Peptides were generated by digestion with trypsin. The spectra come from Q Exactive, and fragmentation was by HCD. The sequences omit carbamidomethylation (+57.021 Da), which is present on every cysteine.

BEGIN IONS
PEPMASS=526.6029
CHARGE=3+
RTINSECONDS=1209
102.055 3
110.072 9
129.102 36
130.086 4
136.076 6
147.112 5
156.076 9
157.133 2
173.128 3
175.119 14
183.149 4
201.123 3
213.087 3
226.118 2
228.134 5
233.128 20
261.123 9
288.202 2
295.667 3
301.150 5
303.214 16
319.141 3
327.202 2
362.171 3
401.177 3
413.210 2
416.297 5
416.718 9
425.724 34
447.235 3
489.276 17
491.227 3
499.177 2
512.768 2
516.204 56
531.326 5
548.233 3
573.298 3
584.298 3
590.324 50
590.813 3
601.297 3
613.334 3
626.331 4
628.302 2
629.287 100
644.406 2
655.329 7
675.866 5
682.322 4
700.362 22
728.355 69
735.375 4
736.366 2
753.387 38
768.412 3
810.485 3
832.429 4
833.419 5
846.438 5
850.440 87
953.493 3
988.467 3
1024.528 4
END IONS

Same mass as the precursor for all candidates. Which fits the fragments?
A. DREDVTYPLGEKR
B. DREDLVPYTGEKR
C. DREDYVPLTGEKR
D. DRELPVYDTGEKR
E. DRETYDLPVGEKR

The answer is B, DREDLVPYTGEKR.

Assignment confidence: 0.99
Peak labels:
175.119,y1
303.214,y2
489.276,y4
590.324,y5
295.667,y5²⁺
753.387,y6
850.440,y7
425.724,y7²⁺
401.177,b3
516.204,b4
629.287,b5
728.355,b6
413.210,b7²⁺
988.467,b8
573.298,y5-NH3
735.375,y6-H2O
736.366,y6-NH3
832.429,y7-H2O
833.419,y7-NH3
416.718,y7-H2O²⁺
499.177,b4-NH3
601.297,a5
700.362,a6
233.128,PY-CO internal
261.123,PY internal
362.171,PYT internal
548.233,PYTGE internal
102.055,imm E
136.076,imm Y